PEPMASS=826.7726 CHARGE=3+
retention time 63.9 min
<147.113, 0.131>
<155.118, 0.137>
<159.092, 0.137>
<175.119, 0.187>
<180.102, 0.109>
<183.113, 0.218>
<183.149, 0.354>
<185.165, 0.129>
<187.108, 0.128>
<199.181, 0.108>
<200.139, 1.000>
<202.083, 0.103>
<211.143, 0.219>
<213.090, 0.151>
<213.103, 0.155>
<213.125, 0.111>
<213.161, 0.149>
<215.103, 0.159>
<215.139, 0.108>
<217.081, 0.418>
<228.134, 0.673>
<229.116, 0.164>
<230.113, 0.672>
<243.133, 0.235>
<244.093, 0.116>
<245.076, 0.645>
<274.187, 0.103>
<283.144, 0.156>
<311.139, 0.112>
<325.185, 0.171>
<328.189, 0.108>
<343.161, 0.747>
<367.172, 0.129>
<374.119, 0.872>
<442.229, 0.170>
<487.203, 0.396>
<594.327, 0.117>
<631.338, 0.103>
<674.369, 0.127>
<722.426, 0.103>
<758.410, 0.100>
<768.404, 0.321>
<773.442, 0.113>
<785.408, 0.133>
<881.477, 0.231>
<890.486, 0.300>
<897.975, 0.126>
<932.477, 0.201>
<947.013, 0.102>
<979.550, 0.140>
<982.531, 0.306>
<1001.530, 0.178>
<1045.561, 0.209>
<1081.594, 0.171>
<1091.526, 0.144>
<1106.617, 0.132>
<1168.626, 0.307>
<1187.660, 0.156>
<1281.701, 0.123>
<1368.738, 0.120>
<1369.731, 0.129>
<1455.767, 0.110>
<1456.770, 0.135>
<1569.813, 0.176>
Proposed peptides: {"DEELVLPINSSLSVTLHQDQLK": 0.99}
Modifications: none | Molecular formula: C108H180N28O38 | Monoisotopic mass: 2477.3013 Da | Precursor error: -2.2 ppm | Bond coverage: 16 of 21 | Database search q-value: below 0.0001 | Protein match: Diphosphomevalonate decarboxylase (MVD, P53602) | Location: 28-49 | Species: Homo sapiens | Order taken from the database: D1-E2, P7-I8, Q18-L21
Identified fragments:
147.113 → y1
631.338 → y5
768.404 → y6
881.477 → y7
982.531 → y8
1081.594 → y9
1168.626 → y10
1281.701 → y11
1368.738 → y12
1455.767 → y13
1569.813 → y14
785.408 → y14²⁺
890.486 → y16²⁺
947.013 → y17²⁺
245.076 → b2
374.119 → b3
487.203 → b4
217.081 → a2
325.185 → internal-PIN
1369.731 → y12 isotope
1456.770 → y13 isotope

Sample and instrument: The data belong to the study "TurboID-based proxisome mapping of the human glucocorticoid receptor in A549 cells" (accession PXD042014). Biological source: Homo sapiens. Recorded for this sample: strain: A549; material: cells; extract: streptavidin pull-down of biotinylated proteins. The sample was digested using trypsin. Recorded with HCD fragmentation (instrument: Q Exactive HF).